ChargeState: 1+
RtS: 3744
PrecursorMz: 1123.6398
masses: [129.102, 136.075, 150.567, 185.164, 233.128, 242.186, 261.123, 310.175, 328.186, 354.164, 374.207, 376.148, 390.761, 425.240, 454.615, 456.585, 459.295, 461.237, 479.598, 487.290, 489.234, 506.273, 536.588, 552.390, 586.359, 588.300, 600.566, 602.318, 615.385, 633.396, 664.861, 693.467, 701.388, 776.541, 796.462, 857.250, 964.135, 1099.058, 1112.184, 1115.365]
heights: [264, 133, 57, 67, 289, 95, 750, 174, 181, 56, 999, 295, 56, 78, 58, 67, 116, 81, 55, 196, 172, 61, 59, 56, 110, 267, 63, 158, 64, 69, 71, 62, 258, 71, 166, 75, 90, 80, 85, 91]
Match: VLDPYLLKY
Assignment confidence: secure
Runners-up: nothing close
Molecular formula: C56H86N10O14 | Error: +0.0 ppm | Backbone bonds with an ion: 5 of 8 | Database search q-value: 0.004 | From protein: Small ribosomal subunit protein uS17m (MRPS17, Q9Y2R5) | Protein positions: 34-42 | Species: Homo sapiens | Measured neutral mass: 1122.633 Da | Residues the ladder does not order: V1-D3, K8-Y9
Fragment ions: 310.18 = y2, 796.46 = y6, 328.19 = b3, 425.24 = b4, 588.30 = b5, 701.39 = b6, 185.16 = a2, 374.21 = PYL internal, 376.15 = DPY internal, 487.29 = PYLL internal, 489.23 = LDPY internal, 615.39 = PYLLK internal, 136.08 = immonium Y

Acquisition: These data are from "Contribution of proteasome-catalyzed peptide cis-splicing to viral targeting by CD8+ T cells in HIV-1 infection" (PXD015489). Origin (species): Homo sapiens. Protease treatment was omitted before the peptides were measured. Spectra from Orbitrap Fusion Lumos.